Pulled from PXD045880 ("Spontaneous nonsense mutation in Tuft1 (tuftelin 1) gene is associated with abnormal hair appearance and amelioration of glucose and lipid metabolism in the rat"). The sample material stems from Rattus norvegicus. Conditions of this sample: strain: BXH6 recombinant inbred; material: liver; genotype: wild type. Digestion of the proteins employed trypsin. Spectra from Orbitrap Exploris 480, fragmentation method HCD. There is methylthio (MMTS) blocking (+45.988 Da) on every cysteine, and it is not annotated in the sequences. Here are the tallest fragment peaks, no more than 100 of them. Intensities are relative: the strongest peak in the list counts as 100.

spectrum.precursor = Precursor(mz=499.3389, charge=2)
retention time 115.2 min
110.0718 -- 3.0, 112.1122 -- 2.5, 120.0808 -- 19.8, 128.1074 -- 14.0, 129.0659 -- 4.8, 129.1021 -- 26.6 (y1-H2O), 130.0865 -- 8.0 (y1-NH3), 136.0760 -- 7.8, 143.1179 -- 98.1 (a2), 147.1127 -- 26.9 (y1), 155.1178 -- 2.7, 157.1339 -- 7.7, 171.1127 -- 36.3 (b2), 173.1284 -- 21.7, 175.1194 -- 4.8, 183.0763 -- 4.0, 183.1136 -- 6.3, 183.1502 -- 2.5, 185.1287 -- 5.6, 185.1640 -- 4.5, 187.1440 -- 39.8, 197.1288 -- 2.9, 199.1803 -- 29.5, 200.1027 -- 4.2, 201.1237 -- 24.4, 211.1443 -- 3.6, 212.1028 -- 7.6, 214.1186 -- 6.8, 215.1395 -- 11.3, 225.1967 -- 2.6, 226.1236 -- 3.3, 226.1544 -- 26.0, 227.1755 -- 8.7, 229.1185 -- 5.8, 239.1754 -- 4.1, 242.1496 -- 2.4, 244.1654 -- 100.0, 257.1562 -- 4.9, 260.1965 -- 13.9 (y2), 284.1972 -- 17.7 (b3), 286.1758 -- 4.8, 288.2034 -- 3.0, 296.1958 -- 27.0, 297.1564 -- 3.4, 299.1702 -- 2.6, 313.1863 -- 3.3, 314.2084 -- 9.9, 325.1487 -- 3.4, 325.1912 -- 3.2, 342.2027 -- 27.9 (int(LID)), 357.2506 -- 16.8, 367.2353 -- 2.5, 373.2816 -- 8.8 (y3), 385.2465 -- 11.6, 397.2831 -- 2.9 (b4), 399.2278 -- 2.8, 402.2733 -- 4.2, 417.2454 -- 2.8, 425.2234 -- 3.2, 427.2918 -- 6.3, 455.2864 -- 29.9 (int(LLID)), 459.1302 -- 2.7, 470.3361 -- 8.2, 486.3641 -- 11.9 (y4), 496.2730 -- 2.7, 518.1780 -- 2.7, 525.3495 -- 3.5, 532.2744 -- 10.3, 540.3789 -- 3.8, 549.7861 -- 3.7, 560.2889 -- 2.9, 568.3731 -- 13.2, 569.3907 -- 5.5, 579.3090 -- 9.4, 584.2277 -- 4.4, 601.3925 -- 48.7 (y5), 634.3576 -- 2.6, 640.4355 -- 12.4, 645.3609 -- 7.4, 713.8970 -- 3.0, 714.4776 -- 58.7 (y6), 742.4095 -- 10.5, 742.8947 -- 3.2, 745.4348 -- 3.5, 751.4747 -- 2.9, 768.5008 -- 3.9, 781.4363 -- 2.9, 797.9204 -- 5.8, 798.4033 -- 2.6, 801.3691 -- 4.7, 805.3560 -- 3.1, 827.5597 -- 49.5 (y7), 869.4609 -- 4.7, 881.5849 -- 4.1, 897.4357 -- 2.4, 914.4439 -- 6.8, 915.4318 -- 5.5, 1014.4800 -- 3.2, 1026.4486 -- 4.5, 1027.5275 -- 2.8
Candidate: GLLIDLLIK (99%)
Molecular formula: C48H88N10O12; Calculated monoisotopic mass: 996.6583 Da; Error: +4.9 ppm; Share of listed intensity explained: 40%; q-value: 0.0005; Source protein: Rab proteins geranylgeranyltransferase component A 1 (Chm, P37727); Protein positions: 237-245